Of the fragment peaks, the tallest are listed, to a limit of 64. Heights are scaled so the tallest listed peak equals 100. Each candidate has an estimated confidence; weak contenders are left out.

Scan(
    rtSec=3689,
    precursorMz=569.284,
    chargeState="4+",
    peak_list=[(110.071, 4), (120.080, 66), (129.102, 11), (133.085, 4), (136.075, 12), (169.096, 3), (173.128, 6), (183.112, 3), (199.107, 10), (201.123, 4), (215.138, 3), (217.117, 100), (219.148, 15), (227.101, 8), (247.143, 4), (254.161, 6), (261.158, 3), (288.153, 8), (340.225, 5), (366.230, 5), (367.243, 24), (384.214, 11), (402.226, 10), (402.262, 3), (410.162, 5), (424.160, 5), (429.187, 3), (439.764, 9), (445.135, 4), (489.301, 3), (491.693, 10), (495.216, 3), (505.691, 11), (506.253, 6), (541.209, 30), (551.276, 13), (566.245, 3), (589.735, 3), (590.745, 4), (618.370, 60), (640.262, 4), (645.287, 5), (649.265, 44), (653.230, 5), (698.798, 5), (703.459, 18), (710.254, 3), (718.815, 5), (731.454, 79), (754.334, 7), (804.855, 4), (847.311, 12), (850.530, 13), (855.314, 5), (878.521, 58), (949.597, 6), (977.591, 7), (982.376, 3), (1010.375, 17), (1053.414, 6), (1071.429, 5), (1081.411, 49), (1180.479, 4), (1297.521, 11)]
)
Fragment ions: 217.117: y2 | 288.153: y3 | 1071.429: y10 | 1297.521: y12 | 649.265: y12^2+ | 698.798: y13^2+ | 254.161: b2 | 367.243: b3 | 618.370: b6 | 731.454: b7 | 366.230: b7^2+ | 878.521: b8 | 439.764: b8^2+ | 977.591: b9 | 489.301: b9^2+ | 199.107: y2-H2O | 1053.414: y10-H2O | 640.262: y12-H2O^2+ | 703.459: a7 | 850.530: a8 | 949.597: a9 | 169.096: int. AP | 219.148: int. FV-CO | 227.101: int. PE | 247.143: int. FV | 261.158: int. LF | 429.187: int. GHYA | 445.135: int. PECD | 653.230: int. PECDAH | 110.071: H immonium | 120.080: F immonium | 136.075: Y immonium
Top candidate: RPIPPGLFVPECDAHGHYAPT
How sure: very high
Modifications: none
Formula: C104H152N28O28S
Bond coverage: 9 of 20
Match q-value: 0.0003
Protein: Nidogen-1 (NID1, P14543)
Species: Homo sapiens

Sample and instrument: Source species: Homo sapiens. HLA ligandomics of clear cell renal cell carcinoma tumors, paired non-tumor kidney tissue and benign tissues was used to find tumor-exclusive HLA-presented peptides. These were intersected with ccRCC-enriched pathway genes from transcriptomics to propose immunotherapy targets. Recorded for this sample: material: tumor tissue; clinical group: clear cell renal cell carcinoma; extract: HLA class II peptides (Tü39 and L243 immunoprecipitation). The peptides went into the measurement without being digested by a protease. Setup: LTQ Orbitrap, HCD.